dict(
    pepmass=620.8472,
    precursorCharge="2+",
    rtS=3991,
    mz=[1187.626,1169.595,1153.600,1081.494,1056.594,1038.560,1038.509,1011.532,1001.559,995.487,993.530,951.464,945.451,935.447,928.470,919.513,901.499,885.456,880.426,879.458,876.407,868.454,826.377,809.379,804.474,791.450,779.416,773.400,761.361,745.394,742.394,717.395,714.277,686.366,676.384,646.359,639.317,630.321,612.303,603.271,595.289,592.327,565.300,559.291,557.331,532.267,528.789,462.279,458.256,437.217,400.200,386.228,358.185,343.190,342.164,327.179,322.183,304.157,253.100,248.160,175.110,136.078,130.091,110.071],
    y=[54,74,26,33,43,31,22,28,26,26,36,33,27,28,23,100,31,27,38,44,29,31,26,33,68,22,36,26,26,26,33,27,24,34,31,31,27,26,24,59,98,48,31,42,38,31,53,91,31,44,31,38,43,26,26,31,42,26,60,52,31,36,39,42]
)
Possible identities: {"ALHDKVDTLTK": "99%"}
PTMs: none
Molecular formula: C54H93N15O18
Precursor error: -2.0 ppm
Intensity explained: 26%
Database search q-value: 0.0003
Fragment annotation:
mz,ion
248.16,y2
676.38,y6
804.47,y7
919.51,y8
528.79,y9²⁺
322.18,b3
437.22,b4
565.30,b5
779.42,b7
993.53,b9
901.50,y8-H2O
1038.56,y9-H2O
646.36,b6-H2O
110.07,imm(H)

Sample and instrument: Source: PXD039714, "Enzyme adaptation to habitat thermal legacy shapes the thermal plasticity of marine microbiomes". The sample: organism: marine sediment microbial community; material: marine sediment proteome. Protein cleavage by trypsin. Measurements were performed with TripleTOF 5600 as the instrument.